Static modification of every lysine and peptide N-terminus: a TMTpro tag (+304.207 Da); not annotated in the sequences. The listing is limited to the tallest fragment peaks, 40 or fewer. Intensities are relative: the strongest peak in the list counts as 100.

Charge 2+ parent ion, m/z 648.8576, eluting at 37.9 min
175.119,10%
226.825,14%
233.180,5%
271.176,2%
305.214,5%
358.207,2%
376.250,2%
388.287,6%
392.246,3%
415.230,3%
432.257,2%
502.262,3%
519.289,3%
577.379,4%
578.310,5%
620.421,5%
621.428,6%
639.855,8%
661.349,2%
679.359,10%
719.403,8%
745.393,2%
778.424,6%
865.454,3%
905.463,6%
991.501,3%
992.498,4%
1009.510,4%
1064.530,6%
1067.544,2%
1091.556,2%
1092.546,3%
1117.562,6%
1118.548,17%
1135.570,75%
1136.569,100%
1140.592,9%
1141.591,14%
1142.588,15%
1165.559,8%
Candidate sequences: {"SGETVSGSLR": 0.99}
Modified residues: only the fixed ones
Share of listed intensity explained: 23%
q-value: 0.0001
Protein: Uncharacterized protein (Bd0088, Q6MRJ1)
Organism: Bdellovibrio bacteriovorus
Order not fixed by the main ion series: G2-E3, G7-S8
Explained peaks: b4 = 679.359; y1 = 175.119; y7 = 719.403; p-H2O^2 = 639.855; y9 = 905.463; b5 = 778.424; whole tag = 305.214; b3 = 578.310; b8 = 1009.510; b1 = 392.246; b6 = 865.454; y5 = 519.289; b8-H2O = 991.501; y5-NH3 = 502.262; y4-NH3 = 415.230; y2-NH3 = 271.176; b4-H2O = 661.349; y3-NH3 = 358.207; y4 = 432.257

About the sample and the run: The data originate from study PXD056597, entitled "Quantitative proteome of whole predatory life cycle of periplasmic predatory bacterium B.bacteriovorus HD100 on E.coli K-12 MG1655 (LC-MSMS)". The sample was taken from Bdellovibrio bacteriovorus HD100. Experimental condition: strain: HD100 and K-12 MG1655; material: cell pellet; genotype: wild type; medium: Ca/HEPES buffer. The protein sample was treated with trypsin for digestion. Run on Orbitrap Fusion Lumos.